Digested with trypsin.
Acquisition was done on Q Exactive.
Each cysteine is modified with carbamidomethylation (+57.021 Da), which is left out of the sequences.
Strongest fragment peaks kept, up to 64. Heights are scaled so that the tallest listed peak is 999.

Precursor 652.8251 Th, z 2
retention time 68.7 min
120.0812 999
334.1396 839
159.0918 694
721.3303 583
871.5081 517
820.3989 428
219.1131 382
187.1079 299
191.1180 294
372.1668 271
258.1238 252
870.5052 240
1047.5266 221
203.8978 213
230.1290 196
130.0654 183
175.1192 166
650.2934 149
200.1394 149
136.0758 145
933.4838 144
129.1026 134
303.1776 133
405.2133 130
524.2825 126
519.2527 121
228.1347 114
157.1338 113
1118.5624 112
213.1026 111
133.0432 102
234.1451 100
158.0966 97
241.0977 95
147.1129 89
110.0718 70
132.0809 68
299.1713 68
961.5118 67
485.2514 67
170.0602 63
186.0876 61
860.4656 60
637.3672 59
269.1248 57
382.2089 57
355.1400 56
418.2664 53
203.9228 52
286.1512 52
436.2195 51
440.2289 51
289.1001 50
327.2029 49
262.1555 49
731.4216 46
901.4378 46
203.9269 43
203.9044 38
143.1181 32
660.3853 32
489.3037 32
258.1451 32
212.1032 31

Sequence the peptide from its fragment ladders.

The precursor at m/z 652.8251 with charge 2+ has a neutral mass of 1303.636 Da.

y series, C-terminal end first, starting from the mass of water plus a proton (19.018):
y1 175.1192: +156.1014 = R
y2 303.1776: +128.0584 = Q
y4 519.2527: +216.0751 = a mass that would fit D + T, or E + S
y5 650.2934: +131.0407 = M
y6 721.3303: +71.0369 = A
y7 820.3989: +99.0686 = V
y8 933.4838: +113.0849 = L/I
y9 1047.5266: +114.0428 = N
y10 1118.5624: +71.0358 = A
Intact peptide (MH+) less the final y ion: 186.08 = W

We read the b series from the N-terminus, starting from a proton (1.007):
b2 258.1238: +257.1165 = a mass that would fit A + W, or E + Q
b3 372.1668: +114.0430 = N
b4 485.2514: +113.0846 = L/I

Result: WANLVAM[216.0751 Da]QR, incomplete where a mass is shown. L stands for leucine or isoleucine, which have the same mass.

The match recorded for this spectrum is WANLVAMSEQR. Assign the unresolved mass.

Gap 216.0751 -> SE (216.075)
Whole peptide: calculated 1303.634 Da, measured 1303.636.

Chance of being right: 99%
Peak annotations: 175.12 y1 | 303.18 y2 | 519.25 y4 | 650.29 y5 | 721.33 y6 | 820.40 y7 | 933.48 y8 | 1047.53 y9 | 1118.56 y10 | 258.12 b2 | 372.17 b3 | 485.25 b4 | 286.15 y2-17 | 355.14 b3-17 | 230.13 a2 | 299.17 internal ANL | 327.20 internal NLV | 159.09 immonium W
Apparently also in the isolation window: FADVPNGLAAISK (2+), giving 147.11 y1 | 219.11 b2 | 234.15 y2 | 334.14 b3 | 418.27 y4 | 489.30 y5 | 870.51 y9